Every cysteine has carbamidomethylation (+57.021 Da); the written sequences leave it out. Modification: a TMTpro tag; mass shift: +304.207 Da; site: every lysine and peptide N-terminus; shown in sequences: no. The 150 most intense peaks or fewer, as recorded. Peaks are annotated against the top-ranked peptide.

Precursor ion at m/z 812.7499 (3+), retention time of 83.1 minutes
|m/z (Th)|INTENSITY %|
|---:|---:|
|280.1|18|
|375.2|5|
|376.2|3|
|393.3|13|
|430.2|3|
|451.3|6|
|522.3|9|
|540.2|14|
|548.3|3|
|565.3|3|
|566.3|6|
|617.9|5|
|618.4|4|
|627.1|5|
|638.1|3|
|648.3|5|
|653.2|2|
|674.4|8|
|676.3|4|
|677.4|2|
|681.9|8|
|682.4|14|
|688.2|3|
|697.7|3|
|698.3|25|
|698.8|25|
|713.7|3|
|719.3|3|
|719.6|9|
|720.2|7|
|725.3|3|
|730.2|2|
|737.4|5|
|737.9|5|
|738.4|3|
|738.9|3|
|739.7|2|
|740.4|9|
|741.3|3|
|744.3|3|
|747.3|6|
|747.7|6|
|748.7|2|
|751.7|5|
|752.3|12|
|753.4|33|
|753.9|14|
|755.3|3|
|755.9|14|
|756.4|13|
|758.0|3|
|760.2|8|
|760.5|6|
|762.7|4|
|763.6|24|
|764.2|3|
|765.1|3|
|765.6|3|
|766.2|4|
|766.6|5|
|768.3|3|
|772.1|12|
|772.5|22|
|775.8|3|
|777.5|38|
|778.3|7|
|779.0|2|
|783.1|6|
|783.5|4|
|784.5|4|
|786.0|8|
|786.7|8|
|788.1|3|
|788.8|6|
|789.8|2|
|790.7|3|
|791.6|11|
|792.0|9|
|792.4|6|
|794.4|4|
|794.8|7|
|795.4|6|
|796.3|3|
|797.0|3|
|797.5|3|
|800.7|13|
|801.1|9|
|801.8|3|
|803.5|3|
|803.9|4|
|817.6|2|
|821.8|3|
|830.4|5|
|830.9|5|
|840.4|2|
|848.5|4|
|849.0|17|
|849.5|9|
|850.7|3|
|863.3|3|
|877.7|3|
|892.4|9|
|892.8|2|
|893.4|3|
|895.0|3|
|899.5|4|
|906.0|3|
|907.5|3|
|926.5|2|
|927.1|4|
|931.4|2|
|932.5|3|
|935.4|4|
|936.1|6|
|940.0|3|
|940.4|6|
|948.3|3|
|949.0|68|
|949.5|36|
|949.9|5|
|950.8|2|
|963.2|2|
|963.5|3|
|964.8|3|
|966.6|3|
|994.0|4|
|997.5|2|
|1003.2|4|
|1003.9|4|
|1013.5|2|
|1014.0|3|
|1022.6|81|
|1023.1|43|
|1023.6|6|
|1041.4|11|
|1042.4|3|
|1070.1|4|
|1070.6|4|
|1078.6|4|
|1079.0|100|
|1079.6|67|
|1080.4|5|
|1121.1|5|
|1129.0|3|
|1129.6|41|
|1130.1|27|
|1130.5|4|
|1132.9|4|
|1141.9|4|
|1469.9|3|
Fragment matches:
  1079.0 b13^2+
  1022.6 b12^2+
  949.0 b11^2+
  1129.6 b14^2+
  777.5 b4
  698.8 b6^2+
  280.1 y2
  849.0 b9^2+
  540.2 y4
  755.9 b7^2+
  393.3 y3
  1041.4 y9
  522.3 y4-18
  892.4 b10^2+
  740.4 y6
  648.3 b3
  1042.4 y9 13C
  741.3 y6 13C
  963.5 b5
  926.5 y8
Hits:
1. QTNEWKDGESLFLTC (prob. 0.99)
Calculated mass: 2435.2288 Da | Mass error: -0.4 ppm | Share of listed intensity explained: 37% | Bonds covered: 11 of 14 | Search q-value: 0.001 | Specificity: one end was not made by the enzyme

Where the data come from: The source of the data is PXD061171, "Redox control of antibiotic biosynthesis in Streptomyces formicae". Sample: Streptomyces formicae. Recorded for this sample: material: whole-cell biomass; medium: SFM agar; time: 5 days growth. The proteins had been digested by trypsin. Spectra were acquired by CID fragmentation; the instrument was Orbitrap Eclipse. Expect fragment mass errors of up to 0.5 m/z.